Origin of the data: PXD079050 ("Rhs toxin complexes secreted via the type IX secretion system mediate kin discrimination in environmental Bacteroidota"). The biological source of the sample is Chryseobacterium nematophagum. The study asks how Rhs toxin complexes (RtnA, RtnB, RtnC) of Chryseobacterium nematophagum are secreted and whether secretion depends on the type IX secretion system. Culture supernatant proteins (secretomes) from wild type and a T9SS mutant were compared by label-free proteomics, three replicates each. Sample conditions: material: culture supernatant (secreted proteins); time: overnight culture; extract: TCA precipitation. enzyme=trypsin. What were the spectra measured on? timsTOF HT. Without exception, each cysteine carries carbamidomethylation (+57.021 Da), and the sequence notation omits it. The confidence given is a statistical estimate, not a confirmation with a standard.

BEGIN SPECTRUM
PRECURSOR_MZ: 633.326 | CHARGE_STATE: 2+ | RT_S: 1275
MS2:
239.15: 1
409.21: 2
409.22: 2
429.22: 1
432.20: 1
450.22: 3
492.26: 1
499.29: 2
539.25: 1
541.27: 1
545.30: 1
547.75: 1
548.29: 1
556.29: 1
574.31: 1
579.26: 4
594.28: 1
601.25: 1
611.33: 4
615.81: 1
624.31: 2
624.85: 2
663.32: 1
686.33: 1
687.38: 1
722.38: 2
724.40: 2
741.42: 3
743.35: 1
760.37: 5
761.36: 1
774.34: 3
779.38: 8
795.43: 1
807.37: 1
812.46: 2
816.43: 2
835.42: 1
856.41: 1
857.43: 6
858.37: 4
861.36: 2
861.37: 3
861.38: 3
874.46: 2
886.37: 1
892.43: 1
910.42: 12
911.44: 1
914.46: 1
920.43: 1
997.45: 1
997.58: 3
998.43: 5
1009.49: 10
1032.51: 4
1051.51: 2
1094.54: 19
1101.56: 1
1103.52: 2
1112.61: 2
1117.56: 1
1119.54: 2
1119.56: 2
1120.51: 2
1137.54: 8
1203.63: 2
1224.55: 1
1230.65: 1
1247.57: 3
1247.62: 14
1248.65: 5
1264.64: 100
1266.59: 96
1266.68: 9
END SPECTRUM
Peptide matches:
- KQVMSIETDSK - 0.99
Modified residues: none
Molecular formula: C52H92N14O20S
Calculated monoisotopic mass: 1264.6333 Da
Matched intensity: 15%
Backbone bonds with an ion: 9 of 10
Protein match: Tryptophan--tRNA ligase (trpS, A0A3M7TCQ5)
Residues: 212-222
Neutral mass: 1264.637 Da
Stretches of unproven order: T8-D9
Peak assignments: y8 at 910.42, y9 at 1009.49, y7 at 779.38, y10 at 1137.54, b9 at 1032.51, y5 at 579.26, y4 at 450.22, b7 at 816.43, b10 at 1119.54, y10-NH3 at 1120.51, b6 at 687.38, y7-H2O at 761.36, y4-H2O at 432.20, b2-H2O at 239.15, b5-H2O at 556.29, b5 at 574.31